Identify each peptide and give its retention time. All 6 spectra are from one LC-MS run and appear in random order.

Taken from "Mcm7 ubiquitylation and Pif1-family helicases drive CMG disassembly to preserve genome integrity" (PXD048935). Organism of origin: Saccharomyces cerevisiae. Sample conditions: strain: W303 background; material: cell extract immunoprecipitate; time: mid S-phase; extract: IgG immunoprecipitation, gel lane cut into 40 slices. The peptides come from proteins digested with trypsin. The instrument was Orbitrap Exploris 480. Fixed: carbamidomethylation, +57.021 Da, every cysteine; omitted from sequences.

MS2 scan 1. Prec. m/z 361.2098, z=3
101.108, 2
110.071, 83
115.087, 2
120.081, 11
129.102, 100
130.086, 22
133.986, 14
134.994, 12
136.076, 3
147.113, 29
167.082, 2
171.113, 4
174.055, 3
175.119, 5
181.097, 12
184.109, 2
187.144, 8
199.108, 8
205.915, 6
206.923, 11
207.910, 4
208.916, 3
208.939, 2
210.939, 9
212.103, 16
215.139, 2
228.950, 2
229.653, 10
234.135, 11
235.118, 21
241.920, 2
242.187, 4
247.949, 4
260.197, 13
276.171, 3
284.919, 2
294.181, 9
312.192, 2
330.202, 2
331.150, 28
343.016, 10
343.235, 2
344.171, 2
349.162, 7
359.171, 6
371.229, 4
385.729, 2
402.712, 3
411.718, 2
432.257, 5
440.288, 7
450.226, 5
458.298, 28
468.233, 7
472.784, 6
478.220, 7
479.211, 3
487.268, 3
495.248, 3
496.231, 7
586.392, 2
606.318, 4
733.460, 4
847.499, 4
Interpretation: HPNFKPTLK
Conf.: confident
Fragment annotation:
101.108, 2 <imm K>
110.071, 83 <imm H>
115.087, 2 <none>
120.081, 11 <imm F>
129.102, 100 <y1-H2O>
130.086, 22 <y1-NH3>
133.986, 14 <none>
134.994, 12 <none>
136.076, 3 <none>
147.113, 29 <y1>
167.082, 2 <none>
171.113, 4 <int(PT-CO)>
174.055, 3 <none>
175.119, 5 <none>
181.097, 12 <int(PT-H2O)>
184.109, 2 <int(PN-CO)>
187.144, 8 <int(TL-CO)>
199.108, 8 <int(PT)>
205.915, 6 <none>
206.923, 11 <none>
207.910, 4 <none>
208.916, 3 <none>
208.939, 2 <none>
210.939, 9 <none>
212.103, 16 <int(PN)>
215.139, 2 <int(TL)>
228.950, 2 <none>
229.653, 10 <y4 2+>
234.135, 11 <none>
235.118, 21 <b2>
241.920, 2 <none>
242.187, 4 <y2-H2O>
247.949, 4 <none>
260.197, 13 <y2>
276.171, 3 <int(FK)>
284.919, 2 <none>
294.181, 9 <int(PTL-H2O)>
312.192, 2 <int(PTL)>
330.202, 2 <none>
331.150, 28 <b3-H2O>
343.016, 10 <none>
343.235, 2 <y3-H2O>
344.171, 2 <none>
349.162, 7 <b3>
359.171, 6 <int(PNF)>
371.229, 4 <none>
385.729, 2 <none>
402.712, 3 <b7-H2O 2+>
411.718, 2 <b7 2+>
432.257, 5 <none>
440.288, 7 <y4-H2O>
450.226, 5 <none>
458.298, 28 <y4>
468.233, 7 <a4>
472.784, 6 <y8 2+>
478.220, 7 <b4-H2O>
479.211, 3 <none>
487.268, 3 <int(PNFK)>
495.248, 3 <none>
496.231, 7 <b4>
586.392, 2 <y5>
606.318, 4 <b5-H2O>
733.460, 4 <y6>
847.499, 4 <y7>
Elution time: 12.0 minutes

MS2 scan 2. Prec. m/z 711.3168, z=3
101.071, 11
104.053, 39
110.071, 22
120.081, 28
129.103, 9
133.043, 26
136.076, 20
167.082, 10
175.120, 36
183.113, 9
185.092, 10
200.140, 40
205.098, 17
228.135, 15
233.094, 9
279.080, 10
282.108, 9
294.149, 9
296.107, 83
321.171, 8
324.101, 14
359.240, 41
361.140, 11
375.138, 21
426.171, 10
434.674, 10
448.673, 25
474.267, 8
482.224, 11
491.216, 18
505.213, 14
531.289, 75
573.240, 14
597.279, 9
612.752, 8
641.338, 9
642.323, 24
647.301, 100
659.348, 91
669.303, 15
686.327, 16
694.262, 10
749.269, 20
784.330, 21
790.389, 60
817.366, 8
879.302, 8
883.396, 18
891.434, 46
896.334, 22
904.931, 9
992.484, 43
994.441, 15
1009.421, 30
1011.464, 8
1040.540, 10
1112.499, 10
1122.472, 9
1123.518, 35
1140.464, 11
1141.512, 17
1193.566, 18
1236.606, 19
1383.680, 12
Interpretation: CYSNSHFLMTTMQGDALR
Conf.: confident
Fragment annotation:
101.071, 11 <imm Q>
104.053, 39 <imm M>
110.071, 22 <imm H>
120.081, 28 <imm F>
129.103, 9 <none>
133.043, 26 <a1>
136.076, 20 <imm Y>
167.082, 10 <none>
175.120, 36 <y1>
183.113, 9 <none>
185.092, 10 <none>
200.140, 40 <none>
205.098, 17 <none>
228.135, 15 <none>
233.094, 9 <int(MT)>
279.080, 10 <none>
282.108, 9 <none>
294.149, 9 <none>
296.107, 83 <a2>
321.171, 8 <y6-H2O 2+>
324.101, 14 <b2>
359.240, 41 <y3>
361.140, 11 <none>
375.138, 21 <b6 2+>
426.171, 10 <int(SNSH)>
434.674, 10 <none>
448.673, 25 <b7 2+>
474.267, 8 <y4>
482.224, 11 <none>
491.216, 18 <none>
505.213, 14 <b8 2+>
531.289, 75 <y5>
573.240, 14 <none>
597.279, 9 <none>
612.752, 8 <b10-NH3 2+>
641.338, 9 <y6-H2O>
642.323, 24 <y6-NH3>
647.301, 100 <none>
659.348, 91 <y6>
669.303, 15 <none>
686.327, 16 <none>
694.262, 10 <none>
749.269, 20 <b6>
784.330, 21 <none>
790.389, 60 <y7>
817.366, 8 <none>
879.302, 8 <b7-NH3>
883.396, 18 <none>
891.434, 46 <y8>
896.334, 22 <b7>
904.931, 9 <y16 2+>
992.484, 43 <y9>
994.441, 15 <none>
1009.421, 30 <b8>
1011.464, 8 <none>
1040.540, 10 <none>
1112.499, 10 <none>
1122.472, 9 <none>
1123.518, 35 <y10>
1140.464, 11 <b9>
1141.512, 17 <none>
1193.566, 18 <none>
1236.606, 19 <y11>
1383.680, 12 <y12>
Elution time: 21.6 minutes

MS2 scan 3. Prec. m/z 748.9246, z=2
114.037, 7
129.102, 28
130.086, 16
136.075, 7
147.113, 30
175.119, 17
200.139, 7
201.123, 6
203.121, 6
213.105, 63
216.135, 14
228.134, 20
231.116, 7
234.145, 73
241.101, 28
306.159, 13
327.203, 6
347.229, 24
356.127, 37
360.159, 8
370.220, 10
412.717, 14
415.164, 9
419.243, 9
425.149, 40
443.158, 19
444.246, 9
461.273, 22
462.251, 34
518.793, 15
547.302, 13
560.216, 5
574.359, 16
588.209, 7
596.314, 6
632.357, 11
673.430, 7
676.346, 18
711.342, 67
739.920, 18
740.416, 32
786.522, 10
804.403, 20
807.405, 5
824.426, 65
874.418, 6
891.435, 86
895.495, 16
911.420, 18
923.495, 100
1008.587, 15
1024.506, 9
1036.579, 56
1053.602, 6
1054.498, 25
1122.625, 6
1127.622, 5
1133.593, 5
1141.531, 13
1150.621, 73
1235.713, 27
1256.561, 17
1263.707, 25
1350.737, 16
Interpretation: RVNPEDIVLNLSK
Conf.: confident
Fragment annotation:
114.037, 7 <none>
129.102, 28 <y1-H2O>
130.086, 16 <y1-NH3>
136.075, 7 <none>
147.113, 30 <y1>
175.119, 17 <none>
200.139, 7 <int(LN-CO)>
201.123, 6 <int(LS)>
203.121, 6 <none>
213.105, 63 <none>
216.135, 14 <y2-H2O>
228.134, 20 <int(LN)>
231.116, 7 <none>
234.145, 73 <y2>
241.101, 28 <none>
306.159, 13 <none>
327.203, 6 <int(VLN)>
347.229, 24 <y3>
356.127, 37 <none>
360.159, 8 <none>
370.220, 10 <b3>
412.717, 14 <b7 2+>
415.164, 9 <none>
419.243, 9 <none>
425.149, 40 <none>
443.158, 19 <none>
444.246, 9 <y4-NH3>
461.273, 22 <y4>
462.251, 34 <b8 2+>
518.793, 15 <b9 2+>
547.302, 13 <none>
560.216, 5 <none>
574.359, 16 <y5>
588.209, 7 <none>
596.314, 6 <b5>
632.357, 11 <b11 2+>
673.430, 7 <y6>
676.346, 18 <none>
711.342, 67 <b6>
739.920, 18 <p-H2O 2+>
740.416, 32 <p-NH3 2+>
786.522, 10 <none>
804.403, 20 <none>
807.405, 5 <b7-NH3>
824.426, 65 <b7>
874.418, 6 <none>
891.435, 86 <none>
895.495, 16 <a8>
911.420, 18 <none>
923.495, 100 <b8>
1008.587, 15 <a9>
1024.506, 9 <none>
1036.579, 56 <b9>
1053.602, 6 <none>
1054.498, 25 <none>
1122.625, 6 <a10>
1127.622, 5 <y10>
1133.593, 5 <b10-NH3>
1141.531, 13 <none>
1150.621, 73 <b10>
1235.713, 27 <a11>
1256.561, 17 <none>
1263.707, 25 <b11>
1350.737, 16 <b12>
Elution time: 22.7 minutes

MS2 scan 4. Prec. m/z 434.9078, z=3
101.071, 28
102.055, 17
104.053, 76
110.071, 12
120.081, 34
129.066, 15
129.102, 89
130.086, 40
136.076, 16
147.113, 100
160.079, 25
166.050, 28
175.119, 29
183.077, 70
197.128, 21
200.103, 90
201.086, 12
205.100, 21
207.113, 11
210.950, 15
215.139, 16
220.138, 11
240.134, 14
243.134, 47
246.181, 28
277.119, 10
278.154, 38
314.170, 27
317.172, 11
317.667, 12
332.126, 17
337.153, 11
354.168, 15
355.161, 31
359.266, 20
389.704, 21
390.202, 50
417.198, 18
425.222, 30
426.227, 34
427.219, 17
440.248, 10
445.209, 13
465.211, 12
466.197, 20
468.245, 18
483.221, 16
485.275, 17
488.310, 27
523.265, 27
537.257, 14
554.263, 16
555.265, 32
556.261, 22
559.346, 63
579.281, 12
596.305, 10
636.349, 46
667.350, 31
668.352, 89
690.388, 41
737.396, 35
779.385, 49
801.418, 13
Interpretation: QKDLQMAELVK
Conf.: confident
Fragment annotation:
101.071, 28 <a1>
102.055, 17 <imm E>
104.053, 76 <imm M>
110.071, 12 <none>
120.081, 34 <b2-H2O 2+>
129.066, 15 <none>
129.102, 89 <y1-H2O>
130.086, 40 <y1-NH3>
136.076, 16 <none>
147.113, 100 <y1>
160.079, 25 <none>
166.050, 28 <none>
175.119, 29 <none>
183.077, 70 <none>
197.128, 21 <none>
200.103, 90 <none>
201.086, 12 <none>
205.100, 21 <none>
207.113, 11 <none>
210.950, 15 <none>
215.139, 16 <none>
220.138, 11 <none>
240.134, 14 <b2-NH3>
243.134, 47 <none>
246.181, 28 <y2>
277.119, 10 <none>
278.154, 38 <none>
314.170, 27 <int(AEL)>
317.172, 11 <none>
317.667, 12 <none>
332.126, 17 <int(MAE)>
337.153, 11 <none>
354.168, 15 <none>
355.161, 31 <b3-NH3>
359.266, 20 <y3>
389.704, 21 <none>
390.202, 50 <none>
417.198, 18 <none>
425.222, 30 <none>
426.227, 34 <none>
427.219, 17 <none>
440.248, 10 <none>
445.209, 13 <none>
465.211, 12 <none>
466.197, 20 <none>
468.245, 18 <b4-NH3>
483.221, 16 <none>
485.275, 17 <b4>
488.310, 27 <y4>
523.265, 27 <none>
537.257, 14 <none>
554.263, 16 <none>
555.265, 32 <none>
556.261, 22 <none>
559.346, 63 <y5>
579.281, 12 <none>
596.305, 10 <b5-NH3>
636.349, 46 <none>
667.350, 31 <none>
668.352, 89 <none>
690.388, 41 <y6>
737.396, 35 <none>
779.385, 49 <none>
801.418, 13 <y7-NH3>
Elution time: 16.5 minutes

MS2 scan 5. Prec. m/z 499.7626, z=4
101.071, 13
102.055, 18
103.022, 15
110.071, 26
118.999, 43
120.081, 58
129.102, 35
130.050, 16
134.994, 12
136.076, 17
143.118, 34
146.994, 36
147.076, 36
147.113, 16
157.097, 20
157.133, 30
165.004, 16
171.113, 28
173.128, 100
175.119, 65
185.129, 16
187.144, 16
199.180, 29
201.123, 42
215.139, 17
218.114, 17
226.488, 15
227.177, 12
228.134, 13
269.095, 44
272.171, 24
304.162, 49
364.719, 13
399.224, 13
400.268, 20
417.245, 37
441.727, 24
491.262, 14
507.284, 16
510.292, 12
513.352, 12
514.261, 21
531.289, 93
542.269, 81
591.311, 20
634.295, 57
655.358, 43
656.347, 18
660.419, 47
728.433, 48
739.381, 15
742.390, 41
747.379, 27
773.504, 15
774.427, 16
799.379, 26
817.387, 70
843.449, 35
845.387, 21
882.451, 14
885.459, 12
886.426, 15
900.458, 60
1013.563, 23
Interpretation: FRDGTGLETDMIFLKPR
Conf.: confident
Fragment annotation:
101.071, 13 <none>
102.055, 18 <imm E>
103.022, 15 <none>
110.071, 26 <none>
118.999, 43 <none>
120.081, 58 <imm F>
129.102, 35 <none>
130.050, 16 <none>
134.994, 12 <none>
136.076, 17 <none>
143.118, 34 <none>
146.994, 36 <none>
147.076, 36 <none>
147.113, 16 <none>
157.097, 20 <none>
157.133, 30 <none>
165.004, 16 <none>
171.113, 28 <none>
173.128, 100 <none>
175.119, 65 <y1>
185.129, 16 <none>
187.144, 16 <none>
199.180, 29 <none>
201.123, 42 <none>
215.139, 17 <none>
218.114, 17 <none>
226.488, 15 <none>
227.177, 12 <none>
228.134, 13 <none>
269.095, 44 <none>
272.171, 24 <y2>
304.162, 49 <none>
364.719, 13 <none>
399.224, 13 <none>
400.268, 20 <y3>
417.245, 37 <none>
441.727, 24 <none>
491.262, 14 <none>
507.284, 16 <none>
510.292, 12 <y8 2+>
513.352, 12 <y4>
514.261, 21 <none>
531.289, 93 <none>
542.269, 81 <none>
591.311, 20 <none>
634.295, 57 <b6>
655.358, 43 <none>
656.347, 18 <none>
660.419, 47 <y5>
728.433, 48 <none>
739.381, 15 <none>
742.390, 41 <none>
747.379, 27 <b7>
773.504, 15 <y6>
774.427, 16 <none>
799.379, 26 <none>
817.387, 70 <none>
843.449, 35 <none>
845.387, 21 <none>
882.451, 14 <none>
885.459, 12 <none>
886.426, 15 <none>
900.458, 60 <none>
1013.563, 23 <none>
Elution time: 23.0 minutes

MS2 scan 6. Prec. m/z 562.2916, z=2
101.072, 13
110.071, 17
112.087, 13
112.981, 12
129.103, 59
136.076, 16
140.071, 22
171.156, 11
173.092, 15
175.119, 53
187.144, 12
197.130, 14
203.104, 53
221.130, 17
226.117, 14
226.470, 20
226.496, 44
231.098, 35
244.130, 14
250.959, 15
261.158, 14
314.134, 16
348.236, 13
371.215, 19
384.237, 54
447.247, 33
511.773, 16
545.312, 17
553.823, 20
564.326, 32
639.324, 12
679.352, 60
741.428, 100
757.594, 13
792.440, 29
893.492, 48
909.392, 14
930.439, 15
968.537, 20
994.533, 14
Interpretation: TETLDKFNR
Conf.: confident
Fragment annotation:
101.072, 13 <none>
110.071, 17 <none>
112.087, 13 <imm R-NH3>
112.981, 12 <none>
129.103, 59 <none>
136.076, 16 <none>
140.071, 22 <none>
171.156, 11 <none>
173.092, 15 <none>
175.119, 53 <y1>
187.144, 12 <none>
197.130, 14 <none>
203.104, 53 <a2>
221.130, 17 <none>
226.117, 14 <none>
226.470, 20 <none>
226.496, 44 <none>
231.098, 35 <b2>
244.130, 14 <none>
250.959, 15 <none>
261.158, 14 <none>
314.134, 16 <b3-H2O>
348.236, 13 <none>
371.215, 19 <none>
384.237, 54 <none>
447.247, 33 <y7 2+>
511.773, 16 <y8 2+>
545.312, 17 <none>
553.823, 20 <none>
564.326, 32 <y4>
639.324, 12 <none>
679.352, 60 <y5>
741.428, 100 <none>
757.594, 13 <none>
792.440, 29 <y6>
893.492, 48 <y7>
909.392, 14 <none>
930.439, 15 <none>
968.537, 20 <none>
994.533, 14 <none>
Elution time: 12.5 minutes